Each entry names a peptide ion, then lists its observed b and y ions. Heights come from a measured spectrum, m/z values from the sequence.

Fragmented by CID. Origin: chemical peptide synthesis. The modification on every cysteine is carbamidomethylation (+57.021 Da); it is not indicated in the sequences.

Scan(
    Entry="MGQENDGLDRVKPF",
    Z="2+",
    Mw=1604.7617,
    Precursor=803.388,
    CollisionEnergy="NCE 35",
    mz_values=np.array([263.139, 317.128, 391.234, 446.170, 466.272, 490.302, 558.741, 560.213, 608.275, 645.328, 646.404, 672.322, 675.240, 709.357, 720.849, 732.262, 737.868, 761.430, 845.346, 874.515, 931.536, 960.373, 1046.563, 1116.474, 1160.606, 1215.542, 1289.648, 1343.637]),
    intensity_values=np.array([32, 3, 5, 4, 1, 2, 11, 3, 10, 4, 25, 40, 26, 5, 26, 3, 8, 8, 2, 2, 47, 14, 6, 10, 9, 50, 3, 100]),
    ion=["y(2)", "b(3)", "y(3)", "b(4)", "y(8)^2+", "y(4)", "b(10)^2+", "b(5)", "b(11)^2+", "y(11)^2+", "y(5)", "b(12)^2+", "b(6)", "y(12)^2+", "b(13)^2+", "b(7)", "y(13)^2+", "y(6)", "b(8)", "y(7)", "y(8)", "b(9)", "y(9)", "b(10)", "y(10)", "b(11)", "y(11)", "b(12)"]
)

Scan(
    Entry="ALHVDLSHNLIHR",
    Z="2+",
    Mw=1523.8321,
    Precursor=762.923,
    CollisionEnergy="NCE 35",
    mz_values=np.array([312.178, 322.187, 325.187, 395.228, 421.256, 425.262, 437.233, 438.744, 494.254, 495.286, 536.283, 538.346, 550.796, 552.799, 602.333, 607.338, 649.367, 652.389, 670.863, 727.405, 736.399, 789.448, 873.458, 876.480, 987.501, 989.564, 1100.585, 1104.591, 1203.659, 1213.669, 1340.718, 1350.728]),
    intensity_values=np.array([15, 28, 4, 1, 12, 16, 2, 7, 1, 3, 24, 12, 2, 7, 11, 5, 30, 25, 100, 23, 23, 30, 7, 53, 9, 44, 10, 69, 30, 22, 1, 18]),
    ion=["y(2)", "b(3)", "b(6)^2+", "y(6)^2+", "b(4)", "y(3)", "b(8)^2+", "y(7)^2+", "b(9)^2+", "y(8)^2+", "b(5)", "y(4)", "b(10)^2+", "y(9)^2+", "y(10)^2+", "b(11)^2+", "b(6)", "y(5)", "y(11)^2+", "y(12)^2+", "b(7)", "y(6)", "b(8)", "y(7)", "b(9)", "y(8)", "b(10)", "y(9)", "y(10)", "b(11)", "y(11)", "b(12)"]
)

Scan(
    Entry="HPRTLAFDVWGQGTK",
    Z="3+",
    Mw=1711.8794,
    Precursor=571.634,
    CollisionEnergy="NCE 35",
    mz_values=np.array([235.119, 245.635, 248.160, 303.180, 305.182, 338.698, 388.208, 391.220, 412.232, 433.241, 469.746, 490.262, 492.268, 519.280, 554.775, 605.352, 611.317, 612.320, 640.830, 676.389, 704.860, 733.370, 739.891, 775.410, 783.894, 788.418, 823.457, 890.437, 938.484, 1037.553, 1108.542]),
    intensity_values=np.array([2, 1, 1, 2, 3, 10, 3, 2, 12, 3, 65, 31, 4, 55, 23, 3, 2, 7, 5, 57, 5, 3, 5, 17, 9, 100, 4, 10, 7, 8, 1]),
    ion=["b(2)", "y(5)^2+", "y(2)", "b(5)^2+", "y(3)", "b(6)^2+", "y(7)^2+", "b(3)", "b(7)^2+", "y(4)", "b(8)^2+", "y(5)", "b(4)", "b(9)^2+", "y(10)^2+", "b(5)", "y(11)^2+", "b(10)^2+", "b(11)^2+", "b(6)", "b(12)^2+", "b(13)^2+", "y(13)^2+", "y(7)", "b(14)^2+", "y(14)^2+", "b(7)", "y(8)", "b(8)", "b(9)", "y(10)"]
)

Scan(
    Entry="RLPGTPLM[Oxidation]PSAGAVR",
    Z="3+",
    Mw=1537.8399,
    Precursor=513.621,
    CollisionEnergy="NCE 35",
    mz_values=np.array([270.192, 311.687, 329.188, 345.224, 367.245, 368.229, 402.246, 441.747, 473.283, 490.273, 507.774, 525.314, 533.789, 560.315, 569.308, 597.819, 633.337, 635.335, 657.368, 682.871, 735.451, 804.403, 882.487]),
    intensity_values=np.array([5, 2, 39, 1, 1, 8, 21, 100, 4, 1, 38, 10, 4, 7, 6, 1, 1, 8, 81, 4, 8, 6, 13]),
    ion=["b(2)", "b(6)^2+", "y(7)^2+", "y(3)", "b(3)", "b(7)^2+", "y(4)", "b(8)^2+", "y(5)", "b(9)^2+", "y(10)^2+", "b(5)", "b(10)^2+", "y(6)", "b(11)^2+", "b(12)^2+", "b(13)^2+", "y(13)^2+", "y(7)", "b(14)^2+", "b(7)", "y(8)", "b(8)"]
)

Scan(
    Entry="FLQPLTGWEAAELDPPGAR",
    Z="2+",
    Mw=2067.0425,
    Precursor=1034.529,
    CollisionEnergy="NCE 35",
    mz_values=np.array([497.283, 498.759, 840.423, 904.452, 1125.553, 1311.633, 1368.654, 1469.702, 1571.774, 1679.839]),
    intensity_values=np.array([20, 4, 100, 11, 3, 5, 11, 6, 12, 5]),
    ion=["y(5)", "y(10)^2+", "y(16)^2+", "y(17)^2+", "y(11)", "y(12)", "y(13)", "y(14)", "b(14)", "y(16)"]
)

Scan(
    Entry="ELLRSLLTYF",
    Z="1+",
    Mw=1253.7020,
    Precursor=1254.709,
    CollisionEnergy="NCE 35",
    mz_values=np.array([512.319, 543.281, 599.351, 712.435, 825.519, 899.499, 926.567, 1012.583, 1089.630, 1125.667]),
    intensity_values=np.array([20, 1, 8, 9, 13, 11, 13, 14, 91, 100]),
    ion=["b(4)", "y(4)", "b(5)", "b(6)", "b(7)", "y(7)", "b(8)", "y(8)", "b(9)", "y(9)"]
)

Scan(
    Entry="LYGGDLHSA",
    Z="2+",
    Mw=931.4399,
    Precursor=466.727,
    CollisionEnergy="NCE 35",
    mz_values=np.array([277.155, 314.146, 334.176, 378.687, 391.198, 410.185, 422.203, 427.230, 506.225, 599.278, 619.309, 656.300, 756.367, 819.363]),
    intensity_values=np.array([36, 2, 3, 2, 2, 4, 20, 6, 3, 4, 2, 100, 1, 7]),
    ion=["b(2)", "y(3)", "b(3)", "b(7)^2+", "b(4)", "y(8)^2+", "b(8)^2+", "y(4)", "b(5)", "y(6)", "b(6)", "y(7)", "b(7)", "y(8)"]
)

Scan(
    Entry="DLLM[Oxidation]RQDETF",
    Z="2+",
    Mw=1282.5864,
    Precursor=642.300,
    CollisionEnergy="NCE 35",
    mz_values=np.array([229.118, 267.134, 342.202, 387.202, 396.177, 398.185, 444.716, 471.703, 489.238, 509.237, 511.203, 528.245, 559.761, 584.787, 773.397, 795.363, 888.424, 942.399, 1017.467, 1055.483, 1118.515]),
    intensity_values=np.array([5, 20, 5, 2, 4, 4, 4, 2, 6, 15, 81, 32, 100, 20, 16, 11, 15, 15, 58, 6, 16]),
    ion=["b(2)", "y(2)", "b(3)", "b(6)^2+", "y(3)", "y(6)^2+", "b(7)^2+", "y(7)^2+", "b(4)", "b(8)^2+", "y(4)", "y(8)^2+", "b(9)^2+", "y(9)^2+", "b(6)", "y(6)", "b(7)", "y(7)", "b(8)", "y(8)", "b(9)"]
)

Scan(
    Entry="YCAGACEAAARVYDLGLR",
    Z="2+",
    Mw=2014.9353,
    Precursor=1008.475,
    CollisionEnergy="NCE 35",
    mz_values=np.array([345.224, 458.309, 573.336, 602.844, 736.399, 747.380, 779.824, 811.409, 812.270, 835.467, 836.366, 846.928, 921.419, 926.943, 954.344, 991.568, 1181.483, 1204.680, 1280.551, 1443.614, 1558.641, 1671.725, 1841.831]),
    intensity_values=np.array([1, 72, 2, 5, 3, 4, 1, 2, 2, 5, 2, 4, 1, 2, 3, 11, 3, 3, 2, 3, 100, 3, 5]),
    ion=["y(3)", "y(4)", "y(5)", "y(11)^2+", "y(6)", "y(13)^2+", "b(14)^2+", "y(15)^2+", "b(7)", "y(7)", "b(15)^2+", "y(16)^2+", "b(17)^2+", "y(17)^2+", "b(9)", "y(8)", "b(11)", "y(11)", "b(12)", "b(13)", "b(14)", "b(15)", "b(17)"]
)

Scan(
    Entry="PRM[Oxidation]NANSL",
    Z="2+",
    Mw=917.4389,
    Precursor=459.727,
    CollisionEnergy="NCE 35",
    mz_values=np.array([219.134, 254.161, 333.177, 394.179, 401.197, 515.240, 586.277, 665.292, 700.320, 787.352]),
    intensity_values=np.array([31, 14, 7, 100, 3, 3, 10, 7, 48, 34]),
    ion=["y(2)", "b(2)", "y(3)", "b(7)^2+", "b(3)", "b(4)", "b(5)", "y(6)", "b(6)", "b(7)"]
)

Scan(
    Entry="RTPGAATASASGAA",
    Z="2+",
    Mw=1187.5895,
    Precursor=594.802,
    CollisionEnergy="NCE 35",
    mz_values=np.array([258.156, 305.146, 376.183, 442.733, 463.215, 483.267, 486.249, 514.760, 534.252, 550.278, 554.305, 635.299, 655.352, 706.337, 726.389, 813.421, 834.395, 884.458, 931.448, 971.490, 1028.512]),
    intensity_values=np.array([3, 2, 2, 3, 4, 3, 7, 13, 3, 100, 5, 2, 3, 2, 6, 3, 2, 8, 6, 8, 4]),
    ion=["b(2)", "y(4)", "y(5)", "b(10)^2+", "y(6)", "b(5)", "b(11)^2+", "b(12)^2+", "y(7)", "b(13)^2+", "b(6)", "y(8)", "b(7)", "y(9)", "b(8)", "b(9)", "y(11)", "b(10)", "y(12)", "b(11)", "b(12)"]
)

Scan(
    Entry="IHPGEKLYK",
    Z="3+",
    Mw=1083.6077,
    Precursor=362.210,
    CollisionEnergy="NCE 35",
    mz_values=np.array([147.113, 251.150, 276.181, 310.176, 417.740, 423.260, 469.758, 486.269, 534.267, 737.419]),
    intensity_values=np.array([1, 30, 1, 2, 100, 3, 2, 13, 1, 2]),
    ion=["y(1)", "b(2)", "y(4)^2+", "y(2)", "y(7)^2+", "y(3)", "b(8)^2+", "y(8)^2+", "b(5)", "y(6)"]
)

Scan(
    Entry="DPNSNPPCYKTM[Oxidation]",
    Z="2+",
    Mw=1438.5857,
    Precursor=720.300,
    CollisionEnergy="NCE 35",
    mz_values=np.array([267.101, 327.130, 395.196, 414.162, 456.701, 513.723, 528.205, 558.259, 614.260, 625.258, 637.777, 662.787, 815.343, 882.341, 912.395, 1026.438, 1045.404, 1113.470, 1173.499, 1274.547]),
    intensity_values=np.array([3, 2, 6, 7, 8, 1, 28, 3, 7, 4, 3, 34, 10, 2, 100, 11, 5, 5, 3, 2]),
    ion=["y(2)", "b(3)", "y(3)", "b(4)", "y(7)^2+", "y(8)^2+", "b(5)", "y(4)", "y(10)^2+", "b(6)", "b(11)^2+", "y(11)^2+", "y(6)", "b(8)", "y(7)", "y(8)", "b(9)", "y(9)", "b(10)", "b(11)"]
)

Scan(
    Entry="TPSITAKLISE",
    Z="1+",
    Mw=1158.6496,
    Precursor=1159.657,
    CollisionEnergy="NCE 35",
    mz_values=np.array([399.224, 500.271, 571.309, 589.356, 660.393, 699.404, 761.440, 812.488, 874.524, 925.572, 961.556, 1012.604]),
    intensity_values=np.array([3, 4, 7, 6, 2, 19, 3, 41, 2, 100, 5, 35]),
    ion=["b(4)", "b(5)", "b(6)", "y(5)", "y(6)", "b(7)", "y(7)", "b(8)", "y(8)", "b(9)", "y(9)", "b(10)"]
)